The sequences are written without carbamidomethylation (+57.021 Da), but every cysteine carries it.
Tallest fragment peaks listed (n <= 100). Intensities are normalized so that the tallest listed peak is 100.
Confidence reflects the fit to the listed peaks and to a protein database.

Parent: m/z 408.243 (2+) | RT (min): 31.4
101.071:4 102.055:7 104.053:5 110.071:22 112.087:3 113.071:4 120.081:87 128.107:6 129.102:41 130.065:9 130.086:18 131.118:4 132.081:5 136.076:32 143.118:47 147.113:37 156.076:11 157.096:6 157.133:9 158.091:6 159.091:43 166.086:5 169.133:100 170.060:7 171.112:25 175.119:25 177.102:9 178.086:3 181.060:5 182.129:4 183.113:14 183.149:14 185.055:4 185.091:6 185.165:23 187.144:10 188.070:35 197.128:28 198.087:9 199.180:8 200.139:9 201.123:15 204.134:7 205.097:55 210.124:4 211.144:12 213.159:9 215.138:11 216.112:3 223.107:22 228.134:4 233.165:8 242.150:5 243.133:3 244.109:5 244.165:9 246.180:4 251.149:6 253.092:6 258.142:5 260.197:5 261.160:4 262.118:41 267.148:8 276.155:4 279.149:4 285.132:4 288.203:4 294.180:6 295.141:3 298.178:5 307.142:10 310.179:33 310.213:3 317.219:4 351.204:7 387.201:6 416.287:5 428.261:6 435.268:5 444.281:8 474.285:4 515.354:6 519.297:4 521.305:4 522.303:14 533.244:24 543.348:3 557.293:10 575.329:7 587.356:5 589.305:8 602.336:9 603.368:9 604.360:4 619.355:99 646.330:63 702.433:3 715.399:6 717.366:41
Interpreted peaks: 175.119 = y1 +R, 435.268 = y3 +LF, 522.303 = y4 +S, 619.355 = y5 +P, 310.179 = y5++, 197.128 = b2 +PV, 294.180 = b3 +P, 158.091 = y1-NH3, 351.204 = y6-NH3++, 169.133 = a2, 298.178 = int. PSL, 112.087 = imm. R-NH3, 120.081 = imm. F
Ranked matches:
#1 PVPSLFR: favoured

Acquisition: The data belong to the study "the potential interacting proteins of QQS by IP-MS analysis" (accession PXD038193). The sample derives from Arabidopsis thaliana. The sample: material: anthers; time: flower stage 12-15; genotype: wild type; extract: anti-FLAG immunoprecipitation. Digestion protease: trypsin. Instrument: LTQ; fragmentation: HCD.